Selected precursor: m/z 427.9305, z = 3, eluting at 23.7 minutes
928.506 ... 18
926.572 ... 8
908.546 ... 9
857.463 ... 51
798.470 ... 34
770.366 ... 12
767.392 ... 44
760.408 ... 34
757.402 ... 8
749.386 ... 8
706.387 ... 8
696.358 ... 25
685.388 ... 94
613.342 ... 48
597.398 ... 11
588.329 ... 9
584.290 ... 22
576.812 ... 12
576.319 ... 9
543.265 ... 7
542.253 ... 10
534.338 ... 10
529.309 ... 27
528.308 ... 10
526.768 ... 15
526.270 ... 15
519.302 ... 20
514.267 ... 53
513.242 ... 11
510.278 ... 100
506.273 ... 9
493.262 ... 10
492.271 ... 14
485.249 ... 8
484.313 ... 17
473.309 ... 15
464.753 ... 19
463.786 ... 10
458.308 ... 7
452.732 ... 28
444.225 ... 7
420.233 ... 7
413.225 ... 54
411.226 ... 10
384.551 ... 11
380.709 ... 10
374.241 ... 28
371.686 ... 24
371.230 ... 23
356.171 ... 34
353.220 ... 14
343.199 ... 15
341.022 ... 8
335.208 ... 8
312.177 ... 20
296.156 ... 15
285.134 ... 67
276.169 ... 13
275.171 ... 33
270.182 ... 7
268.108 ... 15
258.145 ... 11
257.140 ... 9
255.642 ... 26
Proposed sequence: LLEKLPDVVAGK
Estimated confidence: 0.99
Runners-up: -
Modified residues: none; Molecular formula: C59H104N14O17; Intensity explained: 28%; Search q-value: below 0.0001; Residues the ladder does not order: A10-K12
Ions assigned:
258.145: y3-17
270.182: internal-VVA
275.171: y3
343.199: y7(2+)
353.220: internal-LEK-18
371.230: internal-LEK
374.241: y4
411.226: internal-PDVV
463.786: y9(2+)
473.309: y5
484.313: b4
519.302: y10-18(2+)
528.308: y10(2+)
588.329: y6
597.398: b5
685.388: y7
798.470: y8
908.546: b8
926.572: y9
Looks chimeric with: DIFHAWPTHR (3+), giving y2 312.177, y3 413.225, y4 510.278, y5 696.358, y6 767.392, b6 770.366

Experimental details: Sample species: Myxococcus xanthus. Sample conditions: material: cells; treatment: biotin 100 µM and cephalexin 35 µg/ml; time: 4 h; medium: 1% CTT liquid medium; extract: streptavidin enrichment of biotinylated proteins, on-bead tryptic digest. The peptides result from digestion with trypsin. Tandem mass spectra were obtained on Orbitrap Exploris 480 by means of HCD fragmentation.